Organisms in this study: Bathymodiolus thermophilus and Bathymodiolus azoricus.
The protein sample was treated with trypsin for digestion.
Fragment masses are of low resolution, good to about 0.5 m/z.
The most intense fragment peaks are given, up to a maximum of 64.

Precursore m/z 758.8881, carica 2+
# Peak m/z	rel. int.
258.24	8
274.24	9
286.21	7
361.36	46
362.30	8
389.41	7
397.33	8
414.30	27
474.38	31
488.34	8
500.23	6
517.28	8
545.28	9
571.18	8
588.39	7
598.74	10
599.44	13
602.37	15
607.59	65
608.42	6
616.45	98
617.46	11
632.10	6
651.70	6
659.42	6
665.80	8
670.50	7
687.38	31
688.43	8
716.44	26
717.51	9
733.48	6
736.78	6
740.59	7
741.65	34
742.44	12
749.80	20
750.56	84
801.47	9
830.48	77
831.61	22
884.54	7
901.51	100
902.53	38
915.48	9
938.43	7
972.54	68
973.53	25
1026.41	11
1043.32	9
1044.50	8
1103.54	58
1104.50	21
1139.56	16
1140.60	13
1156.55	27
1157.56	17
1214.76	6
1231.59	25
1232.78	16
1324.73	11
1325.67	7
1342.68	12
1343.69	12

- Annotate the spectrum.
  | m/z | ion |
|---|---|
| 274.24 | y2 +VR |
| 361.36 | y3 +S |
| 474.38 | y4 +L |
| 602.37 | y5 +Q |
| 716.44 | y6 +N |
| 830.48 | y7 +N |
| 901.51 | y8 +A |
| 972.54 | y9 +A |
| 1103.54 | y10 +M |
| 1231.59 | y11 +Q |
| 665.80 | y12²⁺ +V |
| 286.21 | b2 +WV |
| 414.30 | b3 +Q |
| 545.28 | b4 +M |
| 687.38 | b6 +AA |
| 801.47 | b7 +N |
| 915.48 | b8 +N |
| 1156.55 | b10 +QL |
| 1342.68 | b12 +SV |
| 884.54 | y8-NH3 |
| 1214.76 | y11-NH3 |
| 397.33 | b3-NH3 |
| 599.44 | b5-NH3 |
| 1026.41 | b9-NH3 |
| 1139.56 | b10-NH3 |
| 1324.73 | b12-H2O |
| 258.24 | a2 |
| 517.28 | a4 |
| 588.39 | a5 |
| 659.42 | a6 |
| 616.45 | y11²⁺ or b5 |
| 749.80 | p-H2O²⁺ |
| 362.30 | y3 isotope |
| 688.43 | b6 isotope |
| 717.51 | y6 isotope |
| 831.61 | y7 isotope |
| 902.53 | y8 isotope |
| 973.53 | y9 isotope |
| 1104.50 | y10 isotope |
| 1140.60 | b10-NH3 isotope |
| 1157.56 | b10 isotope |
| 1232.78 | y11 isotope |

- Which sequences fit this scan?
  WVQMAANNQLSVR
Confidence in the match: very strong, 99%

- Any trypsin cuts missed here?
  Missed cleavages: none.

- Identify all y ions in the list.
  y2, y3, y4, y5, y6, y7, y8, y9, y10, y11 and y12.

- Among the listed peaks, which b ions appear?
  b2, b3, b4, b6, b7, b8, b10 and b12.

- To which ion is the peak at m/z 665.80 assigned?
  The peak at m/z 665.80 comes from y12²⁺, that is, the last 12 residues (VQMAANNQLSVR), charge 2+.